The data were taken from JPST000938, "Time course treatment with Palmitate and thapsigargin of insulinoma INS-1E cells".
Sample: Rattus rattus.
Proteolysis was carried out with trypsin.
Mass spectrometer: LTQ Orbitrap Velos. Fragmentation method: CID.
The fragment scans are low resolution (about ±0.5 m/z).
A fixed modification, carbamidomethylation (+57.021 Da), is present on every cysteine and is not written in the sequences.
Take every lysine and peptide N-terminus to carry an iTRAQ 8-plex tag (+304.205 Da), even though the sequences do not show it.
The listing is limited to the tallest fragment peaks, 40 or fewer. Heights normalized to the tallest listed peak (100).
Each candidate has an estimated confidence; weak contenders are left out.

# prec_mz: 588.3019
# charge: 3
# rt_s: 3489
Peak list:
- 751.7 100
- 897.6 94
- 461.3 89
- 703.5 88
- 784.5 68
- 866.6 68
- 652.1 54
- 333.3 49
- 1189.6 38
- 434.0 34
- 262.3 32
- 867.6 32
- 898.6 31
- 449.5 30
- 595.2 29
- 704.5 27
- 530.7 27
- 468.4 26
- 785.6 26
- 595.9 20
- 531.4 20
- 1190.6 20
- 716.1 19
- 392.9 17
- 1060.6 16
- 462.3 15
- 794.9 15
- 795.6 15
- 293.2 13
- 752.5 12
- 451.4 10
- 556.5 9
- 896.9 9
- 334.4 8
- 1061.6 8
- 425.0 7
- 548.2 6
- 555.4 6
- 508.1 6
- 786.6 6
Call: YSNDLYELQASR [almost certain]
Monoisotopic mass: 1761.8840 Da
Intensity explained: 90%
Cleavages seen: 11 of 11
From protein: Host cell factor 1 (Hcfc1, D3ZN95)
Measured neutral mass: 1761.884 Da
Fragment matches: {"y2": 262.3, "y3": 333.3, "y4": 461.3, "y6": 703.5, "y7": 866.6, "y7++": 434.0, "y9++": 548.2, "b1": 468.4, "b2": 555.4, "b4": 784.5, "b4++": 392.9, "b5": 897.6, "b5++": 449.5, "b6": 1060.6, "b6++": 530.7, "b7": 1189.6, "b7++": 595.2, "b8++": 652.1, "b9++": 716.1, "b10++": 751.7, "b11++": 794.9, "y5-H2O": 556.5, "y7-H2O++": 425.0, "y4 iso1": 462.3, "y6 iso1": 704.5, "b4 iso1": 785.6, "y7 iso1": 867.6, "b5 iso1": 898.6, "b6 iso1": 1061.6, "b7 iso1": 1190.6}